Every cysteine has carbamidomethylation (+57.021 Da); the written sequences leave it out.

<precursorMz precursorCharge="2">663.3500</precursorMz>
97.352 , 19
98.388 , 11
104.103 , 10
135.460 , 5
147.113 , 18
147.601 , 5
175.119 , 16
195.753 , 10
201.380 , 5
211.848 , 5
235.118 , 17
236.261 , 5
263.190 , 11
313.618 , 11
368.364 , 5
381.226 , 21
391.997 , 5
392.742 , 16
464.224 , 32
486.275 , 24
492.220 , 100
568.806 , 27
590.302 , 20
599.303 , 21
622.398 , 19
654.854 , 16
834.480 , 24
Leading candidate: [Gln->pyro-Glu]-QKDHPDLKPHK
Assignment confidence: 0.95
Molecular formula: C59H92N18O17; Calculated monoisotopic mass: 1324.6888 Da; Precursor error: -2.5 ppm; Explained intensity: 58%; Cleavages seen: 5 of 10; From protein: Uncharacterized protein (PP_0023, Q88RV6); Protein's organism: Pseudomonas putida; Residues the ladder does not order: Q1-D3, P5-D6, L7-K8, P9-H10
Labelled peaks: 147.113 is y1+, 235.118 is int HP, 381.226 is y3+, 464.224 is a4+, 486.275 is y8++, 492.220 is b4+, 590.302 is b10++, 622.398 is y5+, 834.480 is y7+

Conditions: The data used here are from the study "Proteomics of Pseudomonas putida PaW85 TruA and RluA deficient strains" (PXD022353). The sample was taken from Pseudomonas putida KT2440. Recorded for this sample: strain: PaW85 (KT2440 isogenic); material: whole cells; genotype: truA deletion; medium: M9 glucose + casamino acids; time: mid-log phase. Proteins were digested with trypsin. Note that the instrument was LTQ Orbitrap XL.